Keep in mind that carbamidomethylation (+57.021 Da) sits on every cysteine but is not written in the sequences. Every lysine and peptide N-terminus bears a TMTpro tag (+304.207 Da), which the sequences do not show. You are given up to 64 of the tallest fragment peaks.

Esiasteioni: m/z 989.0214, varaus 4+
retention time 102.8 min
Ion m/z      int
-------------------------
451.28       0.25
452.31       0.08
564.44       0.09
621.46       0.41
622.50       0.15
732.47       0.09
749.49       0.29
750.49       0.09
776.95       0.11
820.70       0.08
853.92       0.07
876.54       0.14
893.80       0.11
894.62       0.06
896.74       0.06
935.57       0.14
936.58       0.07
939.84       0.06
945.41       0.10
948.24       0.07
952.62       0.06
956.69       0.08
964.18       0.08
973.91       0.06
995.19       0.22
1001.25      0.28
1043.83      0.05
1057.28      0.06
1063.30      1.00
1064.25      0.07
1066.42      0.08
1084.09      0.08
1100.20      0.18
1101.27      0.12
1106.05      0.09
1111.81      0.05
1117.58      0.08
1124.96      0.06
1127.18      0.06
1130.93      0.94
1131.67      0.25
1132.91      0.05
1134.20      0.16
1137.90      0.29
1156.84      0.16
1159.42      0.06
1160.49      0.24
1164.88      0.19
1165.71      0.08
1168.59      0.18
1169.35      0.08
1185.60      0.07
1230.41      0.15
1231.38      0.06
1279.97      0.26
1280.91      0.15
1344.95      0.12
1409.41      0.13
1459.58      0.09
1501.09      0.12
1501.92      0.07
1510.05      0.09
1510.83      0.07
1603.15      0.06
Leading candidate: FFEEVNDPAKNDALEMVEETTWQGLK - 99%
PTMs: only the fixed ones | Share of listed intensity explained: 32% | Cleavages seen: 14 of 25 | Protein: Very long-chain specific acyl-CoA dehydrogenase, mitochondrial (ACADVL, P49748) | Location: 112-137 | Observed mass: 3952.056 Da | Stretches of unproven order: F2-D7, P8-K10, N11-A13, E18-T20
Labelled peaks:
- y1 +K, 451.28
- y2 +L, 564.44
- y3 +G, 621.46
- y4 +Q, 749.49
- y5 +W, 935.57
- b1 +F, 452.31
- b7, 1185.60
- b10++ +PAK, 893.80
- b13++ +NDA, 1043.83
- b14++ +L, 1100.20
- b15++ +E, 1164.88
- b16++ +M, 1230.41
- b17++ +V, 1279.97
- b20++ +EET, 1459.58
- b21++ +T, 1510.05
- y4-NH3, 732.47
- b7-NH3, 1168.59
- y3 13C, 622.50
- y4 13C, 750.49
- y5 13C, 936.58

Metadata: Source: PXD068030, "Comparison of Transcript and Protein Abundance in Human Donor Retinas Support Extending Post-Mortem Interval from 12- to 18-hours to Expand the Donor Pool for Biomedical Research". The sample material stems from Homo sapiens. Sample conditions: material: retina (macular punch inferior to fovea); mixed in multiplex: post-mortem interval 12 h and 18 h, 7 donors; fraction: high pH fraction 29% acetonitrile. Proteins were cut into peptides with trypsin. Instrument and fragmentation method: Orbitrap Eclipse, CID. Fragment m/z values are accurate only to about 0.5.